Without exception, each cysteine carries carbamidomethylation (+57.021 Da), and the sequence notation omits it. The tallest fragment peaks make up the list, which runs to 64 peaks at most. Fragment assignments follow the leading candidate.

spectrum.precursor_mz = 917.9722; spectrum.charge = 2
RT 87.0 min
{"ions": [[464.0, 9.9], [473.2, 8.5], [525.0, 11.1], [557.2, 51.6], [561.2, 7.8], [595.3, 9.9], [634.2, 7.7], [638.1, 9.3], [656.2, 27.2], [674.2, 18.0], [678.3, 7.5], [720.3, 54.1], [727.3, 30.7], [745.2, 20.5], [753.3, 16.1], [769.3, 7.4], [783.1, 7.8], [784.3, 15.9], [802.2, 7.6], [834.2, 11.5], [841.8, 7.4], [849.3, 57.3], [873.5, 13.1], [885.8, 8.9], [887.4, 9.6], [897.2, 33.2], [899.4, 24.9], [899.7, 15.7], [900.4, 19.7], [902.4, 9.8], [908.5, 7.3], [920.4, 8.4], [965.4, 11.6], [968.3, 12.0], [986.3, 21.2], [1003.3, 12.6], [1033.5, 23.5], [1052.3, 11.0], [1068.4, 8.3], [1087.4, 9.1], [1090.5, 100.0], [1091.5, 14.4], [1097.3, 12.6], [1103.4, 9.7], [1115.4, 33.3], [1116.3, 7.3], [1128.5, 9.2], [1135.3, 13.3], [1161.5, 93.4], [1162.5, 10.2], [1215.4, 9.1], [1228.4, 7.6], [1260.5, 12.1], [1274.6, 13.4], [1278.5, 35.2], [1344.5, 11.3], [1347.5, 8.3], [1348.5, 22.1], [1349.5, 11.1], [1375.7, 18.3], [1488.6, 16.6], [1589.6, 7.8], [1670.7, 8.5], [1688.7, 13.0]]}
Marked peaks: y5 (557.2), y6 (720.3), y7 (849.3), y8 (920.4), y9 (1033.5), y10 (1090.5), y11 (1161.5), y12 (1274.6), y13 (1375.7), y14²⁺ (753.3), b6 (561.2), b7 (674.2), b8 (745.2), b9 (802.2), b11 (986.3), b12 (1115.4), b13 (1278.5), b15 (1488.6), b16 (1589.6), b17 (1688.7), y8-H2O (902.4), b7-H2O (656.2), b8-H2O (727.3), b9-H2O (784.3), b10-H2O (897.2), b11-H2O (968.3), b12-H2O (1097.3), b13-H2O (1260.5), b17-H2O (1670.7), a12 (1087.4), a14 (1347.5), y10+i (1091.5), b12+i (1116.3), y11+i (1162.5)
Putative peptide: SGDAETIAGLAEYPLTVK
Confidence: 99%
Formula: C81H131N19O29
Calculated monoisotopic mass: 1833.9360 Da
Error: -3.4 ppm
Matched intensity: 71%
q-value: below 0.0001
Measured neutral mass: 1833.930 Da

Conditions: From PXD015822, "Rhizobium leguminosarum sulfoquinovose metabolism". The specimen is from Rhizobium cf. leguminosarum. Experimental condition: material: whole cell lysate; treatment: sulfoquinovose. The protease used was trypsin. Instrument: LTQ Orbitrap Elite (fragmentation by CID). The fragment scans are low resolution (about ±0.5 m/z).